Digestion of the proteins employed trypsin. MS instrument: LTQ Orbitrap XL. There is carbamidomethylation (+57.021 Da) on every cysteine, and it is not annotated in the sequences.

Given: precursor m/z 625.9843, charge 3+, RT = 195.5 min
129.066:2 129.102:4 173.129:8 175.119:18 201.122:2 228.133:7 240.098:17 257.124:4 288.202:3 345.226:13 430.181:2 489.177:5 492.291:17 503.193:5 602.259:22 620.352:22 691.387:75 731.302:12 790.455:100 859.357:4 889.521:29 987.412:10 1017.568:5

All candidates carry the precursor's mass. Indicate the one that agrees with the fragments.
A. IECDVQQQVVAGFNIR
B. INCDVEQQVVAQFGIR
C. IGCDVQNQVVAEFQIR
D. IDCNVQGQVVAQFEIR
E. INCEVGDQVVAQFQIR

Candidate B.

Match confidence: 99%
Peak labels: y1 at 175.119, b2 at 228.133, int(QQ) at 257.124, y2 at 288.202, y3 at 345.226, int(NCDV) at 489.177, y4 at 492.291, b4 at 503.193, b5 at 602.259, y5 at 620.352, y6 at 691.387, b6 at 731.302, y7 at 790.455, b7 at 859.357, y8 at 889.521, b8 at 987.412